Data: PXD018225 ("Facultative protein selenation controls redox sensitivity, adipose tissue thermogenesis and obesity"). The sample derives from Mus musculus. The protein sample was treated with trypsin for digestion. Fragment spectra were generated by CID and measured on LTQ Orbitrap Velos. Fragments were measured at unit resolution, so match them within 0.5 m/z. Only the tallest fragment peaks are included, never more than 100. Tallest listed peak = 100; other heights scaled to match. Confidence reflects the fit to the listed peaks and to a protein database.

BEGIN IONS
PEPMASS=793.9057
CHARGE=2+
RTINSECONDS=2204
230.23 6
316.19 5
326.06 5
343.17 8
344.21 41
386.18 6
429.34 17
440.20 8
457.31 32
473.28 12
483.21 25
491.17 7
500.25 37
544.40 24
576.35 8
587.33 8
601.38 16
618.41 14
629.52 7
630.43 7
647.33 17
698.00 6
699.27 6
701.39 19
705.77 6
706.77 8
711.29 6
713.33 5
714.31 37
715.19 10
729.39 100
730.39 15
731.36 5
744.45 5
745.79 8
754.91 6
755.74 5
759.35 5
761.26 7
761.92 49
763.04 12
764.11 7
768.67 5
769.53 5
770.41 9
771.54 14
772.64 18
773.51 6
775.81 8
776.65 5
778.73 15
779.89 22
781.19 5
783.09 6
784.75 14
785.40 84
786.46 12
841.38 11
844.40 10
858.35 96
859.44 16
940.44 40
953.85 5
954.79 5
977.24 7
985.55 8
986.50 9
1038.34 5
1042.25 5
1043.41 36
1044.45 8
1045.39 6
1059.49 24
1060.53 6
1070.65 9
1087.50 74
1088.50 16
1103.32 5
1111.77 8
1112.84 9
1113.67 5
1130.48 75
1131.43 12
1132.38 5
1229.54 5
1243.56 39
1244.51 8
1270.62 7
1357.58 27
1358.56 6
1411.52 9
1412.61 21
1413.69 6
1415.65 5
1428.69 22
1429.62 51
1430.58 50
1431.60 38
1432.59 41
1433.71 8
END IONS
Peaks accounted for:
729.39	b5
858.35	y6
1130.48	y9
1087.50	b8
344.21	b1
940.44	b7
1243.56	y10
500.25	y3
1043.41	y8
457.31	b2
483.21	y3-NH3
544.40	b3
1412.61	b10
701.39	a5
647.33	y4
429.34	a2
1088.50	b8 13C
601.38	b4
859.44	y6 13C
730.39	b5 13C
784.75	p-H2O++
1131.43	y9 13C
841.38	y6-NH3
986.50	y7
1044.45	y8 13C
440.20	b2-NH3
1244.51	y10 13C
761.26	y5
711.29	b5-H2O
386.18	y2-NH3
1413.69	b10 13C
316.19	a1
Assignment: (tmt)-NLSGQPNFPC(nem)R
Confidence: 0.99
Mods: a TMT 6/10/11-plex tag on the N-terminus and N-ethylmaleimide on C10 | Elemental formula: C66[13C]4H108N19[15N]O20S | Intensity explained: 50% | Bonds covered: 9 of 10 | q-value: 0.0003 | Protein's organism: Mus musculus